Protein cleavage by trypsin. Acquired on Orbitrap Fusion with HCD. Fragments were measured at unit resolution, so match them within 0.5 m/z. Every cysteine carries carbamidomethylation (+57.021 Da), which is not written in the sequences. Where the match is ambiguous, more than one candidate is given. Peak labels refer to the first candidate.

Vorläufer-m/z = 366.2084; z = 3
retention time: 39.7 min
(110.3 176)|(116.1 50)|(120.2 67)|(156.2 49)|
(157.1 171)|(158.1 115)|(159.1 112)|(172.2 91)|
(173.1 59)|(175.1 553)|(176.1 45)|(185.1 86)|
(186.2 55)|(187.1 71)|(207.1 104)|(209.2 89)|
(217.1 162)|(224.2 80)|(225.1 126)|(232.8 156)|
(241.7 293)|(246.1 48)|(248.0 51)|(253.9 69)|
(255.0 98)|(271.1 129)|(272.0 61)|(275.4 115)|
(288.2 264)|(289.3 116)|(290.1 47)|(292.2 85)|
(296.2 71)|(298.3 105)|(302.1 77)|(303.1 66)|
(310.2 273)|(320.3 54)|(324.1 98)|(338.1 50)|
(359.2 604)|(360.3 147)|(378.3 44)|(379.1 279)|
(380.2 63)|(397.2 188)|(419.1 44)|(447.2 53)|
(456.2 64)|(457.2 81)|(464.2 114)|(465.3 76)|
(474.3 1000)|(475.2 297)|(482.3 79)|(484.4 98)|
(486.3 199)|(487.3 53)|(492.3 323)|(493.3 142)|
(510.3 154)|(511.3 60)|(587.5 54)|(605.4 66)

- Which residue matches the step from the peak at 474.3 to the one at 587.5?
  For a gap of 113.2, the match is leucine or isoleucine (L/I), with residue mass 113.1.

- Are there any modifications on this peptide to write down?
  No modifications to list.

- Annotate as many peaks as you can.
  175.1 is y1; 288.2 is y2; 359.2 is y3; 474.3 is y4; 587.5 is y5; 310.2 is b3; 397.2 is b4; 510.3 is b5; 157.1 is y1-H2O; 456.2 is y4-H2O; 457.2 is y4-NH3; 379.1 is b4-H2O; 492.3 is b5-H2O; 360.3 is y3 M+1; 380.2 is b4-H2O M+1; 475.2 is y4 M+1; 493.3 is b5-H2O M+1; 511.3 is b5 M+1

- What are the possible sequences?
  TAHSLIDAIR (confidence 99%)

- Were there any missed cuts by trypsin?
  None.

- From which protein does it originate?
  UDP-N-acetylenolpyruvoylglucosamine reductase (murB, A9VWV7), residues 2 to 11.

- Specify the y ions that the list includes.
  y1, y2, y3, y4 and y5.